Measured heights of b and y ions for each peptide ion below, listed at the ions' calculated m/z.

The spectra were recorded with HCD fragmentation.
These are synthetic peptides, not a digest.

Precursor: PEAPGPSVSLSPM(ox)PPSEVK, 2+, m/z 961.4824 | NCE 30
BEGIN PEAKS
* 1624.825 -> 174 y16
* 1527.772 -> 56 y15
* 1470.751 -> 89 y14
* 1187.598 -> 301 y11
* 1100.566 -> 123 y10
* 1022.515 -> 95 b11
* 987.482 -> 323 y9
* 935.483 -> 92 b10
* 900.450 -> 451 y8
* 848.435 -> 340 y17++
* 822.399 -> 55 b9
* 812.916 -> 999 y16++
* 735.879 -> 122 y14++
* 735.367 -> 124 b8
* 656.361 -> 978 y6
* 559.309 -> 132 y5
* 375.224 -> 54 y3
* 298.140 -> 552 b3
* 246.181 -> 155 y2
* 227.103 -> 474 b2
* 147.113 -> 209 y1
END PEAKS

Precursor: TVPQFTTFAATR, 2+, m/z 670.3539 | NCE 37
BEGIN PEAKS
* 1139.584 -> 362 y10
* 1042.532 -> 296 y9
* 914.473 -> 999 y8
* 767.405 -> 422 y7
* 666.357 -> 258 y6
* 570.296 -> 133 y10++
* 565.309 -> 319 y5
* 418.241 -> 188 y4
* 201.123 -> 120 b2
* 175.119 -> 341 y1
END PEAKS

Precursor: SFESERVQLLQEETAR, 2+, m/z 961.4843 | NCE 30
BEGIN PEAKS
* 1747.850 -> 94 b15
* 1575.765 -> 231 b13
* 1446.722 -> 96 b12
* 1189.621 -> 82 b10
* 1186.643 -> 251 y10
* 1087.574 -> 250 y9
* 963.453 -> 120 b8
* 959.516 -> 211 y8
* 846.432 -> 233 y7
* 779.913 -> 999 y13++
* 733.348 -> 75 y6
* 671.875 -> 817 y11++
* 605.289 -> 64 y5
* 476.246 -> 268 y4
* 347.204 -> 250 y3
* 175.119 -> 359 y1
END PEAKS

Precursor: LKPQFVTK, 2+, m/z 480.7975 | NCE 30
BEGIN PEAKS
* 847.504 -> 12 y7
* 814.482 -> 4 b7
* 719.409 -> 999 y6
* 622.356 -> 25 y5
* 494.297 -> 78 y4
* 424.255 -> 77 y7++
* 360.208 -> 150 y6++
* 347.229 -> 18 y3
* 248.160 -> 25 y2
* 242.186 -> 117 b2
* 147.113 -> 33 y1
END PEAKS

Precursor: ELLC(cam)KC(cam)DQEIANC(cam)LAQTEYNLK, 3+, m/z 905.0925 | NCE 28
BEGIN PEAKS
* 1424.684 -> 216 y12
* 1360.624 -> 168 b11
* 1353.647 -> 261 y11
* 1289.586 -> 201 b10
* 1239.604 -> 178 y10
* 1176.502 -> 310 b9
* 1079.573 -> 510 y9
* 966.489 -> 999 y8
* 895.452 -> 498 y7
* 817.852 -> 262 b13++
* 769.388 -> 89 y13++
* 767.393 -> 514 y6
* 737.837 -> 189 b12++
* 666.346 -> 252 y5
* 645.297 -> 116 b10++
* 588.755 -> 280 b9++
* 537.303 -> 303 y4
* 524.234 -> 84 b8++
* 516.249 -> 79 b4
* 460.204 -> 75 b7++
* 374.240 -> 222 y3
* 356.218 -> 83 b3
* 260.197 -> 102 y2
* 243.134 -> 300 b2
* 147.113 -> 125 y1
END PEAKS

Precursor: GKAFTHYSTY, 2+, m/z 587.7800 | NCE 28
BEGIN PEAKS
* 993.479 -> 186 b9
* 989.436 -> 999 y8
* 918.399 -> 406 y7
* 892.431 -> 365 b8
* 805.399 -> 343 b7
* 771.331 -> 298 y6
* 670.283 -> 240 y5
* 642.336 -> 307 b6
* 559.269 -> 59 y9++
* 533.224 -> 73 y4
* 505.277 -> 34 b5
* 497.243 -> 283 b9++
* 446.719 -> 180 b8++
* 404.229 -> 99 b4
* 403.203 -> 95 b7++
* 370.161 -> 92 y3
* 321.672 -> 35 b6++
* 283.129 -> 500 y2
* 257.161 -> 173 b3
* 186.124 -> 708 b2
* 182.081 -> 470 y1
END PEAKS

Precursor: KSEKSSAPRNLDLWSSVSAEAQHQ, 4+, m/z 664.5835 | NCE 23
BEGIN PEAKS
* 956.443 -> 94 y9
* 943.492 -> 215 b17++
* 893.958 -> 440 b16++
* 869.411 -> 94 y8
* 850.442 -> 231 b15++
* 837.086 -> 309 b23+++
* 806.926 -> 251 b14++
* 770.343 -> 999 y7
* 725.034 -> 53 b20+++
* 713.886 -> 483 b13++
* 683.311 -> 372 y6
* 670.333 -> 44 y18+++
* 658.341 -> 432 b18+++
* 657.344 -> 85 b12++
* 629.330 -> 59 b17+++
* 612.274 -> 380 y5
* 596.308 -> 56 b16+++
* 567.297 -> 80 b15+++
* 538.286 -> 264 b14+++
* 483.231 -> 222 y4
* 435.209 -> 64 y8++
* 412.194 -> 70 y3
* 385.675 -> 168 y7++
* 342.159 -> 38 y6++
* 284.135 -> 127 y2
* 147.076 -> 665 y1
END PEAKS